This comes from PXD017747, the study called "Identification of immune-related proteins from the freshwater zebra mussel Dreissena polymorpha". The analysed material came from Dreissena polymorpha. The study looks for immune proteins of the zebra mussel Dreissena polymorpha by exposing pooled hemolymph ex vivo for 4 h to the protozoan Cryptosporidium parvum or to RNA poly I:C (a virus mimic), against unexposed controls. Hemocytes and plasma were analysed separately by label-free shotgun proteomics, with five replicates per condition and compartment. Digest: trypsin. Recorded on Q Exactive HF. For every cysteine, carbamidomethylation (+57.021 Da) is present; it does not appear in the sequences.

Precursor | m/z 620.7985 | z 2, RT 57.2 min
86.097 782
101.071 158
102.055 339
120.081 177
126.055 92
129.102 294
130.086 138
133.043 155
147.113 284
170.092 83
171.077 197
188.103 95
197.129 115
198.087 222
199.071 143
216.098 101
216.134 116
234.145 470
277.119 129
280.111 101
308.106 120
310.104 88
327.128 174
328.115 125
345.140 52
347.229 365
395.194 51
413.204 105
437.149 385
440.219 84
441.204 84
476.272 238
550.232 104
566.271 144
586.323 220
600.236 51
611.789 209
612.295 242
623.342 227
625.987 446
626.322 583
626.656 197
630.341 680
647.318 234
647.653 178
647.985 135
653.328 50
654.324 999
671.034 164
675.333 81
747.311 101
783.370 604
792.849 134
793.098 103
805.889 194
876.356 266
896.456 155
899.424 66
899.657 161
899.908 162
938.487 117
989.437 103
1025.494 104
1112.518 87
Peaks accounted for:
y1 +K: 147.113
y2 +S: 234.145
y3 +L: 347.229
y4 +E: 476.272
y5 +F: 623.342
y6 +C: 783.370
y7 +I: 896.456
y8 +E: 1025.494
y9 +S: 1112.518
b2 +QS: 216.098
b3 +E: 345.140
y1-H2O: 129.102
y1-NH3: 130.086
y2-H2O: 216.134
b2-H2O: 198.087
b2-NH3: 199.071
b3-H2O: 327.128
b3-NH3: 328.115
b4-H2O: 440.219
b4-NH3: 441.204
b6-H2O: 747.311
b7-H2O: 876.356
b8-H2O: 989.437
a1: 101.071
a2: 188.103
precursor-H2O++: 611.789
internal FE: 277.119
internal CF-CO: 280.111
internal CF: 308.106
internal CFE: 437.149
internal EICF: 550.232
Imm-L/I: 86.097
Imm-E: 102.055
Imm-F: 120.081
Imm-C(cam): 133.043
precursor-H2O++ isotope: 612.295
Sequences that fit:
- QSEICFELSK [99%]
Elemental formula: C53H85N13O19S
Calculated monoisotopic mass: 1239.5805 Da
Precursor mass error: +1.5 ppm
Matched intensity: 56%
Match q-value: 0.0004
Protein: Uncharacterized protein (DPMN_101509, A0A9D4R964)
Residues: 101-110
Organism: Dreissena polymorpha